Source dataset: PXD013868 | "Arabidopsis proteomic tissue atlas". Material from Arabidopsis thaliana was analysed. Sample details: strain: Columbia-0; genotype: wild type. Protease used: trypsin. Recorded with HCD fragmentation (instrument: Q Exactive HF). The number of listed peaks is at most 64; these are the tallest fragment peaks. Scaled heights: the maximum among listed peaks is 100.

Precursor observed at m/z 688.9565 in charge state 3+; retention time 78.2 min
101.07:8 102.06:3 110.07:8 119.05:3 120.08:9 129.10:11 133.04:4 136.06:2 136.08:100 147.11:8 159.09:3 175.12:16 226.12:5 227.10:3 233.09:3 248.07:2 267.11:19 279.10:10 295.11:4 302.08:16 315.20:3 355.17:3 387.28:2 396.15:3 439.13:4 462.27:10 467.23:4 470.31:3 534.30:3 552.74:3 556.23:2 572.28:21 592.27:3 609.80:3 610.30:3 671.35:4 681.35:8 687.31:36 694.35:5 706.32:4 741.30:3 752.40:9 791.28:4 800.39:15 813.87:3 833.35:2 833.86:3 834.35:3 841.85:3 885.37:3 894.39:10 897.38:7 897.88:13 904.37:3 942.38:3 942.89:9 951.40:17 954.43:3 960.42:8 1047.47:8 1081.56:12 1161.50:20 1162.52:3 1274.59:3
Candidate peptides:
1) YN(+0.98)C(+57.02)TNHINSC(+57.02)IDSYFR (99%)
Modifications: deamidation on N2, carbamidomethylation on C3 and carbamidomethylation on C10; Precursor error: +0.5 ppm; Explained intensity: 57%; Bond coverage: 11 of 15; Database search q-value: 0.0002; Organism: Arabidopsis thaliana; Residues the ladder does not order: T4-N5, N8-S9, S13-F15
Matched peaks: imm(H) = 110.07, imm(F) = 120.08, imm(C(cam)) = 133.04, imm(Y) = 136.08, y1 = 175.12, int SC(+57.02) = 248.07, b2 = 279.10, b6(2+) = 396.15, b3 = 439.13, y4 = 572.28, y5 = 687.31, y11(2+) = 706.32, b6 = 791.28, y6 = 800.39, y13(2+) = 813.87, y14-NH3(2+) = 885.37, b7 = 904.37, y15-H2O(2+) = 942.38, y15-NH3(2+) = 942.89, y15(2+) = 951.40, y7 = 960.42, y9 = 1161.50, y10 = 1274.59